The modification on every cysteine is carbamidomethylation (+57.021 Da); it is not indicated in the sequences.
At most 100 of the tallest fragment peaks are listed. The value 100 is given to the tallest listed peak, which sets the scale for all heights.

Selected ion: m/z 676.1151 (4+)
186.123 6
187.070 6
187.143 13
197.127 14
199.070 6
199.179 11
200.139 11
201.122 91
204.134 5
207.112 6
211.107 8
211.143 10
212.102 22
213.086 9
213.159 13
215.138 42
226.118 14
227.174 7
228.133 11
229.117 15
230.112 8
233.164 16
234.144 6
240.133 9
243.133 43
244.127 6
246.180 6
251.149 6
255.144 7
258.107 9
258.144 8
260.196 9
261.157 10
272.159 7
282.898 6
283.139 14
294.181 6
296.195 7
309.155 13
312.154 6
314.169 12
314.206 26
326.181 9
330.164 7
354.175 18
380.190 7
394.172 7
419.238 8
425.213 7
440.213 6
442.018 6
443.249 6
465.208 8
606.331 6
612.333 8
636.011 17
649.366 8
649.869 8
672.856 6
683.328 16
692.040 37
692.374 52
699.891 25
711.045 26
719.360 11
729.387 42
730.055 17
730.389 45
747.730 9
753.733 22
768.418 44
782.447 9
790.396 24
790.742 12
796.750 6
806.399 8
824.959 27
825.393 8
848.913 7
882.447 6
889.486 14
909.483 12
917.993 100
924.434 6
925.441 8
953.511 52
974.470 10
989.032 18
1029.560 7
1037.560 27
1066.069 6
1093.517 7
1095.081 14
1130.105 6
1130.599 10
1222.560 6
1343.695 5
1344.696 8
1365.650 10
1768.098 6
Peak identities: 649.366 (y12 2+) | 699.891 (y13 2+ +T) | 768.418 (y14 2+ +H) | 824.959 (y15 2+ +L) | 889.486 (y16 2+ +E) | 917.993 (y17 2+ +G) | 612.333 (y17 3+) | 953.511 (y18 2+ +A) | 636.011 (y18 3+) | 989.032 (y19 2+ +A) | 1037.560 (y20 2+ +P) | 692.040 (y20 3+) | 1066.069 (y21 2+ +G) | 711.045 (y21 3+) | 730.055 (y22 3+ +G) | 1130.105 (y23 2+ +A) | 753.733 (y23 3+) | 796.750 (y24 3+ +E) | 201.122 (b2 +SL) | 314.206 (b3 +L) | 443.249 (b4 +E) | 909.483 (y17-NH3 2+) | 296.195 (b3-H2O) | 187.070 (int(GE)) | 199.179 (int(LL-CO)) | 212.102 (int(GGP)) | 215.138 (int(LE-CO)) | 226.118 (int(GPA)) | 227.174 (int(LL)) | 240.133 (int(PAA)) | 243.133 (int(LE)) | 244.127 (int(TAA)) | 251.149 (int(LH)) | 258.107 (int(EAG)) | 283.139 (int(AGGP)) | 314.169 (int(LEA)) | 380.190 (int(ELH)) | 649.869 (y12 2+ isotope) | 692.374 (y20 3+ isotope) | 1130.599 (y23 2+ isotope)
Ranked matches:
1. SLLEAGGPAAGELHTAAQAQALAEIRR (firm)
Mods: none
Precursor mass error: +0.2 ppm
Share of listed intensity explained: 59%
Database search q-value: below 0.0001
Organism: Sparus aurata
Order taken from the database: S1-L2, A16-R27

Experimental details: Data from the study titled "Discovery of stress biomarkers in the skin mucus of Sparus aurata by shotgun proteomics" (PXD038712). Material from Sparus aurata was analysed. Experimental condition: material: skin mucus; treatment: hypoxia. For digestion, trypsin was used. Instrument of acquisition: Q Exactive.